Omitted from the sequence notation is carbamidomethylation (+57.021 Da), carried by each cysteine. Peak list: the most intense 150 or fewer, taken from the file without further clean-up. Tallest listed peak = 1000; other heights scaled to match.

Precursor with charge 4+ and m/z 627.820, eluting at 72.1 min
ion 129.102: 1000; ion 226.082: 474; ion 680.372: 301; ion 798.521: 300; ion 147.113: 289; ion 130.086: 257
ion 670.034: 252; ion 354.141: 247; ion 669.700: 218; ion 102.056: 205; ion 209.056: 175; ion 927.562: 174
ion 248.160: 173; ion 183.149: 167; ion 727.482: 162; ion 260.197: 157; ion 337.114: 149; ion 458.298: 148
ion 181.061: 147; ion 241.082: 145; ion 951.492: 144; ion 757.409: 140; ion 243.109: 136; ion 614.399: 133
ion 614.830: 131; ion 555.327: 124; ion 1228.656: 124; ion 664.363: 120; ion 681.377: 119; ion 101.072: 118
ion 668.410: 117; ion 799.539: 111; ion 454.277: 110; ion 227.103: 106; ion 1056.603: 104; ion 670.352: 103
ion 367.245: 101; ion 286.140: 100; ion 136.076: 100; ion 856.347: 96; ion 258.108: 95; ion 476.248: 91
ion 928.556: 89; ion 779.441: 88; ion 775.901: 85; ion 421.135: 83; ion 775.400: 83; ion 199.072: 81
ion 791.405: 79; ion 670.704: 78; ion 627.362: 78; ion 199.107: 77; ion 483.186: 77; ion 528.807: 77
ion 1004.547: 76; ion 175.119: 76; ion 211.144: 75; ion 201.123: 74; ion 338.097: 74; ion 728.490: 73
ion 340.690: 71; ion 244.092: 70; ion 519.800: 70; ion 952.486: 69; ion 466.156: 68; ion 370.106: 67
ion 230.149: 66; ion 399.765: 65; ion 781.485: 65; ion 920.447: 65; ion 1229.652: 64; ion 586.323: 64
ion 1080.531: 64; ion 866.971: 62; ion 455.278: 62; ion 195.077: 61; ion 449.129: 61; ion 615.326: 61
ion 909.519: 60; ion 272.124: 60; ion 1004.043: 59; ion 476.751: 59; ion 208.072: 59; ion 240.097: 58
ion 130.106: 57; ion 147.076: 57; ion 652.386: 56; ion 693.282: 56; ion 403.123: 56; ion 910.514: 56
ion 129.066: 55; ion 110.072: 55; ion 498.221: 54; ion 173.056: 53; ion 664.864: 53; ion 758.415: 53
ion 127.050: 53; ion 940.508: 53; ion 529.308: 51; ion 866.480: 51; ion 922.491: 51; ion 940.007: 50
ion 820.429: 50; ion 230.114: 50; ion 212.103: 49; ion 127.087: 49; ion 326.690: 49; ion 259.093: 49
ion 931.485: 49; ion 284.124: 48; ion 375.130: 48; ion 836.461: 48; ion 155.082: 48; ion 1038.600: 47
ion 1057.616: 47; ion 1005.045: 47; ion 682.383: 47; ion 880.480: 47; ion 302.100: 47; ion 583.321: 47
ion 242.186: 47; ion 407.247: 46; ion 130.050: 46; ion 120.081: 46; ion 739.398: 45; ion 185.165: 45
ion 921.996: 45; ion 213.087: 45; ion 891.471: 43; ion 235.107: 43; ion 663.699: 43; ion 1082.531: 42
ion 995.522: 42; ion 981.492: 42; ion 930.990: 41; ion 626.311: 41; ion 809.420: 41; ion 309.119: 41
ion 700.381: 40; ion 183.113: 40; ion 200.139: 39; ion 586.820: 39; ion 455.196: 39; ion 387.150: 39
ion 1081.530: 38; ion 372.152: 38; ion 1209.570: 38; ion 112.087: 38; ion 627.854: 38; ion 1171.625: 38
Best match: ENQEPLRSPEVGDEEALRPLTK selected as M+1
Estimated confidence: likely
Other contenders: ENQ[+0.9840]EPLRSPEVGDEEALRPLTK - long shot
The extra dalton could be deamidation or an isotope peak.
From protein: Nestin (NES, P48681) | Protein's organism: Homo sapiens
Interpreted peaks for the first candidate: imm(Q) 101.072 | a1 102.056 | imm(R-NH3) 112.087 | y1-H2O 129.102 | y1-NH3 130.086 | y1-H2O 13C 130.106 | y1 147.113 | b2-H2O 226.082 | y2-H2O 230.149 | b2 244.092 | y2 248.160 | internal VGD 272.124 | internal EVG 286.140 | internal GDE 302.100 | b3-H2O 354.141 | internal PLR 367.245 | b3 372.152 | y7++ 399.765 | internal PLRS 454.277 | internal PLRS 13C 455.278 | y4 458.298 | b4-H2O 483.186 | internal PEVGD 498.221 | y9-H2O++ 519.800 | y9++ 528.807 | y9++ 13C 529.308 | y10++ 586.323 | y10++ 13C 586.820 | y5 614.399 | y11++ 614.830 | y11++ 13C 615.326 | y12++ 664.363 | y12++ 13C 664.864 | y18+++ 669.700 | y18+++ 13C 670.034 | internal PLRSPE 680.372 | internal PLRSPE 13C 681.377 | internal PLRSPE 13C2 682.383 | y6 727.482 | y6 13C 728.490 | y7-NH3 781.485 | y7 798.521 | y8 927.562 | y18-NH3++ 995.522 | y18++ 1004.043 | y18++ 13C 1004.547 | y18++ 13C2 1005.045 | y9-H2O 1038.600 | y9 1056.603 | y10 1171.625 | y11 1228.656 | y11 13C 1229.652

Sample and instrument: The sample comes from Homo sapiens. Sample conditions: strain: HUVEC (primary human umbilical vein endothelial cells); material: endothelial cells; treatment: interleukin 1-beta; extract: nuclear protein fraction; method: label-free DDA, Q Exactive. Enzyme used for proteolysis: trypsin. MS/MS fragmentation: HCD.